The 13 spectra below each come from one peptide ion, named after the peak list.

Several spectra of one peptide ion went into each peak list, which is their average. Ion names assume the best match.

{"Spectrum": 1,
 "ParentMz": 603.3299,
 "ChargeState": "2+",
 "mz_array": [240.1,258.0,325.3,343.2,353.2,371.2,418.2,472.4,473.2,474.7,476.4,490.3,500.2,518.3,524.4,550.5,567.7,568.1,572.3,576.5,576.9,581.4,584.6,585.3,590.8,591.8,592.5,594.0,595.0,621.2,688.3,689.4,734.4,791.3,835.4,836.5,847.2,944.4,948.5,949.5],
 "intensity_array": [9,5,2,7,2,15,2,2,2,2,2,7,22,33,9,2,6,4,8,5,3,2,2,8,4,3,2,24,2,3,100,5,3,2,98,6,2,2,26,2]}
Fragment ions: y6+ 688.3; y7+ 835.4; y7++ 418.2; y8+ 948.5; y9++ 524.4; b3+ 258.0; b4+ 371.2; b5+ 518.3; b9+ 944.4; b3-H2O+ 240.1; b4-H2O+ 353.2; b5-H2O+ 500.2; a4+ 343.2; a5+ 490.3; prec-H2O++ 594.0; y6+ isotope 689.4; y7+ isotope 836.5; y8+ isotope 949.5
Assignment: GTVIFPDTISR [0.99]
Theoretical neutral mass: 1204.6452 Da
Stretches of unproven order: G1-T2, P6-I9, S10-R11

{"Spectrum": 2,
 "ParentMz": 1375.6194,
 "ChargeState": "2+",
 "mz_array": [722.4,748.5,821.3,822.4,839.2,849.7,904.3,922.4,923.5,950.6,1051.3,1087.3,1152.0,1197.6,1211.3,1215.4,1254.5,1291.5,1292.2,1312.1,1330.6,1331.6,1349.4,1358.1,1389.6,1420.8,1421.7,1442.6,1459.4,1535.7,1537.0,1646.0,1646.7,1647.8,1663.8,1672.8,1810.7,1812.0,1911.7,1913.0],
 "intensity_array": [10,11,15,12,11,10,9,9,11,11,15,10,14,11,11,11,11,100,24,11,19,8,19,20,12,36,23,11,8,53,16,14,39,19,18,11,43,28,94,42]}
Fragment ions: y8+ 748.5; y9+ 849.7; y10+ 950.6; y13+ 1291.5; y14+ 1420.8; y15+ 1535.7; y16+ 1663.8; y17+ 1810.7; y18+ 1911.7; y23++ 1254.5; b7+ 839.2; b9+ 1087.3; b10+ 1215.4; b11+ 1330.6; b12+ 1459.4; y16-NH3+ 1646.7; b6-H2O+ 722.4; b7-H2O+ 821.3; b8-H2O+ 922.4; b8-NH3+ 923.5; b10-H2O+ 1197.6; b12-NH3+ 1442.6; b11+ isotope 1331.6; y14+ isotope 1421.7; y16-NH3+ isotope 1647.8
Assignment: ENSFFDVTFQDEPDETTSTATGIAK [0.90]
Theoretical neutral mass: 2749.2243 Da
Stretches of unproven order: E1-N2, S3-V7, P13-E15, S18-K25

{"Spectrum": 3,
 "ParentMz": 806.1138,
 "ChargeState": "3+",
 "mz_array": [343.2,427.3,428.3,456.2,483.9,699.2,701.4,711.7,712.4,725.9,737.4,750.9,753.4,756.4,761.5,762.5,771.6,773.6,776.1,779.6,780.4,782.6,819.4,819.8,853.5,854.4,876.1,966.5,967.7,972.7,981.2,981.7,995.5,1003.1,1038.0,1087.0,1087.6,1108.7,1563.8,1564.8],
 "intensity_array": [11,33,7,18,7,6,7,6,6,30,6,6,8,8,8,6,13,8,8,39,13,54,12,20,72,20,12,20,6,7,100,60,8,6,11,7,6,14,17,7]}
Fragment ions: y6+ 756.4; y7+ 853.5; y7++ 427.3; y8+ 966.5; y8++ 483.9; y14++ 819.8; y15++ 876.1; y17++ 981.2; y18++ 1038.0; y19++ 1087.0; b3+ 343.2; b4+ 456.2; b7+ 779.6; b13++ 725.9; b14+ 1563.8; b14++ 782.6; b7-H2O+ 761.5; b14-H2O++ 773.6; b7+ isotope 780.4; y7+ isotope 854.4; b14+ isotope 1564.8
Assignment: DQVIPLLPSLM[Oxidation]NILPPLQQDR [0.90]
Theoretical neutral mass: 2415.3196 Da
Stretches of unproven order: D1-Q2, P5-L6, P8-I13, P16-R21

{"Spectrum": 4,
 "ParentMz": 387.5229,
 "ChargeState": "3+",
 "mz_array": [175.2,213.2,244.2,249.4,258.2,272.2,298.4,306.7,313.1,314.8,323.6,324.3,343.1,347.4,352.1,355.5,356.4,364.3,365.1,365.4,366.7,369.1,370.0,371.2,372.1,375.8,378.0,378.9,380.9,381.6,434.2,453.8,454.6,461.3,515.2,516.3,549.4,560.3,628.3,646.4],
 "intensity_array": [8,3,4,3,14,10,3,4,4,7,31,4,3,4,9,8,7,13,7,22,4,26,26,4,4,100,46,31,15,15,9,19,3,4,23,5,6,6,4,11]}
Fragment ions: y3+ 347.4; y4+ 434.2; y5+ 549.4; y6+ 646.4; y6++ 323.6; b2+ 272.2; b4+ 515.2; b4++ 258.2; b5++ 306.7; b6++ 364.3; a2+ 244.2; prec-H2O+++ 381.6; b4+ isotope 516.3
Assignment: DRNEPDSSLK [0.99]
Theoretical neutral mass: 1159.5469 Da
Stretches of unproven order: D1-R2, N3-E4, S8-K10

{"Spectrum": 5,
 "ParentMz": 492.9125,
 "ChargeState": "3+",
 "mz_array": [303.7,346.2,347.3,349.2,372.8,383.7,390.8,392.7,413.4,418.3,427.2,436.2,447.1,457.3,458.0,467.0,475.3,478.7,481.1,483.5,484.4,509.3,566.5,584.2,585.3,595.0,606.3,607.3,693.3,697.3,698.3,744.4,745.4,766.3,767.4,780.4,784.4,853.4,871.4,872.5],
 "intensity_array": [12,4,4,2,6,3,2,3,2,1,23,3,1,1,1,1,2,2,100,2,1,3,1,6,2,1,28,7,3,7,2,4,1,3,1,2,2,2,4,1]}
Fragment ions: y4+ 346.2; y5+ 509.3; y6+ 606.3; y6++ 303.7; y7+ 693.3; y7++ 347.3; y8+ 780.4; y8++ 390.8; b5+ 584.2; b6+ 697.3; b7+ 784.4; b7++ 392.7; b8+ 871.4; b8++ 436.2; b7-H2O+ 766.3; b7-H2O++ 383.7; b8-H2O++ 427.2; b5+ isotope 585.3; y6+ isotope 607.3; b6+ isotope 698.3; b7-H2O+ isotope 767.4; b8+ isotope 872.5
Assignment: HIDFALSSPYGGGR [0.99]
Theoretical neutral mass: 1475.7157 Da
Stretches of unproven order: H1-A5, G11-R14

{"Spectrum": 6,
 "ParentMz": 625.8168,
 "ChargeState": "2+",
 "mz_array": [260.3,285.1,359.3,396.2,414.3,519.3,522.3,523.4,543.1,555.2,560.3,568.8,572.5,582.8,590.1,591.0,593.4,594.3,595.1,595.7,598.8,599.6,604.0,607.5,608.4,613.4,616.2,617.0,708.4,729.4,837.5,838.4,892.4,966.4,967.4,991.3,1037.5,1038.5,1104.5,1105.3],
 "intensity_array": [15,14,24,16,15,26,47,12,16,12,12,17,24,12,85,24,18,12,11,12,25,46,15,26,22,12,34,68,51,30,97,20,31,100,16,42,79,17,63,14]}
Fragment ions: y2+ 260.3; y3+ 359.3; y4+ 522.3; y5+ 593.4; y6+ 708.4; y7+ 837.5; y8+ 966.4; y9+ 1037.5; y9++ 519.3; y10++ 568.8; b4+ 285.1; b5+ 414.3; b6+ 543.1; b8+ 729.4; b9+ 892.4; b10+ 991.3; b11+ 1104.5; b5-H2O+ 396.2; prec-H2O++ 617.0; y4+ isotope 523.4; y7+ isotope 838.4; y8+ isotope 967.4; y9+ isotope 1038.5; b11+ isotope 1105.3
Assignment: GGVAEEDAYVIK [0.99]
Theoretical neutral mass: 1249.6190 Da
Stretches of unproven order: none

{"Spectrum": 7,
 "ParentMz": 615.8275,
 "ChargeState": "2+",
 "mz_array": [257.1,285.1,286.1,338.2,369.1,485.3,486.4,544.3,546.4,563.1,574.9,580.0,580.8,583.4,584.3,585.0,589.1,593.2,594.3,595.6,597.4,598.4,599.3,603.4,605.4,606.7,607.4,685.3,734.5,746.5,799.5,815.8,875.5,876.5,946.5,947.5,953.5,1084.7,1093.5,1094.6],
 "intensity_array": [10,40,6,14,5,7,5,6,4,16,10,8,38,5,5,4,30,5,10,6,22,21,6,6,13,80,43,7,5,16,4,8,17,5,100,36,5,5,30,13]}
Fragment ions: y5+ 546.4; y7+ 746.5; y8+ 875.5; y9+ 946.5; y10+ 1093.5; b2+ 285.1; b4+ 485.3; b6+ 685.3; b7+ 799.5; b10+ 1084.7; b3-H2O+ 338.2; b9-H2O+ 953.5; a2+ 257.1; a5+ 544.3; prec-H2O++ 606.7; y8+ isotope 876.5; y9+ isotope 947.5; y10+ isotope 1094.6
Assignment: HFAESLNATLK [0.99]
Theoretical neutral mass: 1229.6404 Da
Stretches of unproven order: S5-L6, A8-L10

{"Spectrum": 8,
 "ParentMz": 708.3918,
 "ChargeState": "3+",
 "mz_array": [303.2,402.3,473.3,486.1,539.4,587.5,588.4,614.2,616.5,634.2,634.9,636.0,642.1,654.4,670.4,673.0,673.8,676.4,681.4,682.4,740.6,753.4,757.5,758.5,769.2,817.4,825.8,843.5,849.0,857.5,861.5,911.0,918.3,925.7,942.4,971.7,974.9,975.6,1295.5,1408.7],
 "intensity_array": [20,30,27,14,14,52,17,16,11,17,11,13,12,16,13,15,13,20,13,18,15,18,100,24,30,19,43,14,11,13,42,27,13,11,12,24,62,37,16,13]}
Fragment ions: y2+ 303.2; y3+ 402.3; y4+ 473.3; y5+ 587.5; y7+ 757.5; y9+ 971.7; b5+ 614.2; b15++ 769.2; b16++ 825.8; b17++ 861.5; b18++ 911.0; b19++ 974.9; y6-H2O+ 682.4; y5+ isotope 588.4; y7+ isotope 758.5
Assignment: GEWLKPGSVVVDVGINAVQR [0.99]
Theoretical neutral mass: 2122.1535 Da
Stretches of unproven order: G1-K5, P6-V11, D12-V13, G14-I15

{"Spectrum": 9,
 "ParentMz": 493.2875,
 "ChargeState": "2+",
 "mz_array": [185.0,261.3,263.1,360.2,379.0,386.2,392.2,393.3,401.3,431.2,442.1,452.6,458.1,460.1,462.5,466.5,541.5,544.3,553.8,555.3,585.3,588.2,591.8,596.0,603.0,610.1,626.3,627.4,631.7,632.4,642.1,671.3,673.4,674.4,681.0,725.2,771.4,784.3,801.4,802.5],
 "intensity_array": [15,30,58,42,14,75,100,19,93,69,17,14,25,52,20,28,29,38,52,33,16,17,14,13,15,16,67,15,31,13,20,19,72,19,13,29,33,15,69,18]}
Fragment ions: y2+ 261.3; y3+ 360.2; y4+ 431.2; y5+ 544.3; y6+ 673.4; y7+ 801.4; y7++ 401.3; b2+ 185.0; b4+ 442.1; b5+ 555.3; b6+ 626.3; b6+ isotope 627.4; y6+ isotope 674.4; y7+ isotope 802.5
Assignment: ALQELAVNK [0.99]
Theoretical neutral mass: 984.5604 Da
Stretches of unproven order: A1-L2, N8-K9

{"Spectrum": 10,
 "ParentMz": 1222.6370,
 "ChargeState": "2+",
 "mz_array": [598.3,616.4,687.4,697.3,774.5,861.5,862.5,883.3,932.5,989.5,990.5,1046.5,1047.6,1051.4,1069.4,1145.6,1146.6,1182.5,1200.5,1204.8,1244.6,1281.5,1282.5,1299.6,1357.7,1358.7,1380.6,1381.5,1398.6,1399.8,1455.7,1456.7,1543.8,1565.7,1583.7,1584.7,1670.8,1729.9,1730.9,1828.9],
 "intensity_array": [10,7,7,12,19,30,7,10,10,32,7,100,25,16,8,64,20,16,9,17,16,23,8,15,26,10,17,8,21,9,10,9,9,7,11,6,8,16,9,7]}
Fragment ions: y7+ 774.5; y8+ 861.5; y9+ 932.5; y10+ 989.5; y11+ 1046.5; y12+ 1145.6; y13+ 1244.6; y14+ 1357.7; y16+ 1543.8; y18+ 1729.9; b11+ 1200.5; b12+ 1299.6; b13+ 1398.6; b14+ 1455.7; b16+ 1583.7; b17+ 1670.8; b6-H2O+ 697.3; b8-H2O+ 883.3; b10-H2O+ 1069.4; b11-H2O+ 1182.5; b16-H2O+ 1565.7; b5-H2O+ or y5-H2O+ 598.3; y8+ isotope 862.5; y10+ isotope 990.5; y11+ isotope 1047.6; y12+ isotope 1146.6; y14+ isotope 1358.7; b16+ isotope 1584.7; y18+ isotope 1730.9
Assignment: EPELFVGESVLVVGGASSANDLVR [0.99]
Theoretical neutral mass: 2443.2595 Da
Stretches of unproven order: E1-V6, G7-E8, S9-V10, S18-R24

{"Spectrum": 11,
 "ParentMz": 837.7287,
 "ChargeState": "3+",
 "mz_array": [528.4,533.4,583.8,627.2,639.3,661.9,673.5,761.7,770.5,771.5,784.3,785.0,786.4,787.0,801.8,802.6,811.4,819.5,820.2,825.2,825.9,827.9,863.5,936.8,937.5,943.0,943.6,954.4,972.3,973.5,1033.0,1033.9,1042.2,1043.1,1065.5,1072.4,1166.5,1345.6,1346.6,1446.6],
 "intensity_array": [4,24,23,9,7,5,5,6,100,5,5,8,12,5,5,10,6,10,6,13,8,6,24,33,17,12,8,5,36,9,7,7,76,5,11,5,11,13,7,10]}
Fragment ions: y5+ 627.2; y9+ 1065.5; y9++ 533.4; y10+ 1166.5; y10++ 583.8; y12++ 661.9; y14++ 770.5; y15++ 863.5; y16++ 936.8; y18++ 1042.2; b6+ 639.3; b7+ 786.4; b8+ 972.3; b12+ 1345.6; b12++ 673.5; b13+ 1446.6; b17++ 943.0; y18-H2O++ 1033.0; b8-H2O+ 954.4; b12+ isotope 1346.6
Assignment: EGEIPIFWGC[Carbamidomethyl]GVTPQNVVM[Oxidation]M[Oxidation]SK [0.90]
Theoretical neutral mass: 2510.1644 Da
Stretches of unproven order: E1-I4, P5-I6, G9-C10, G11-V12, P14-V17, V18-K22

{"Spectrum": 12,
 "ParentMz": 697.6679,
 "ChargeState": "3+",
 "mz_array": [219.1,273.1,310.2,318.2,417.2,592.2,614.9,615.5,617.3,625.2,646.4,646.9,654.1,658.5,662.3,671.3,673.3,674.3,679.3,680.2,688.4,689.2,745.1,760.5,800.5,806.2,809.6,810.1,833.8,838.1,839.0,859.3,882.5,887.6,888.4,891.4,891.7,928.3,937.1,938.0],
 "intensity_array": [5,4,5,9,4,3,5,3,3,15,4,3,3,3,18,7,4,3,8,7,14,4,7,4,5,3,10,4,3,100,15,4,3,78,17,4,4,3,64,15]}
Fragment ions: y2+ 310.2; y9++ 614.9; y11++ 745.1; y12++ 809.6; y13++ 838.1; y14++ 887.6; y15++ 937.1; y15+++ 625.2; b2+ 219.1; b3+ 318.2; b4+ 417.2; b11++ 646.4; b13++ 760.5; b15++ 891.4; y10++ or a7+ 688.4
Assignment: AFVVGEIM[Oxidation]HYQDLFDYK [0.99]
Theoretical neutral mass: 2089.9819 Da
Stretches of unproven order: A1-F2, I7-M8, H9-Q11, D12-L13, F14-D15, Y16-K17

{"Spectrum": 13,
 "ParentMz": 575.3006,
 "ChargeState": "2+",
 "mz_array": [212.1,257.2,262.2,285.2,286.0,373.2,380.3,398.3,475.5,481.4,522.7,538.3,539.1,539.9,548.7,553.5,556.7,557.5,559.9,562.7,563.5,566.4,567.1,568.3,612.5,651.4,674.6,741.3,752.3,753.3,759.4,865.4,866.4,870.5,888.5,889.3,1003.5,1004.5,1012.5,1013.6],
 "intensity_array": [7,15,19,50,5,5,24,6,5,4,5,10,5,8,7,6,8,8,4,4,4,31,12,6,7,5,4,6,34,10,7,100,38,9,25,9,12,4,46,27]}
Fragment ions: y2+ 262.2; y4+ 538.3; y5+ 651.4; y6+ 752.3; y7+ 865.4; y8+ 1012.5; b2+ 285.2; b3+ 398.3; b5+ 612.5; b6+ 759.4; b7+ 888.5; b8+ 1003.5; y3-H2O+ 373.2; b4-H2O+ 481.4; b7-H2O+ 870.5; a2+ 257.2; b3-H2O+ or b6++ 380.3; prec-H2O++ 566.4; prec-NH3++ 567.1; y6+ isotope 753.3; y7+ isotope 866.4; b8+ isotope 1004.5; y8+ isotope 1013.6
Assignment: HFITLFEDK [0.99]
Theoretical neutral mass: 1148.5866 Da
Stretches of unproven order: none

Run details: Origin (species): Schizosaccharomyces pombe. Fragmentation mode: CID. Fragments were measured at unit resolution, so match them within 0.5 m/z.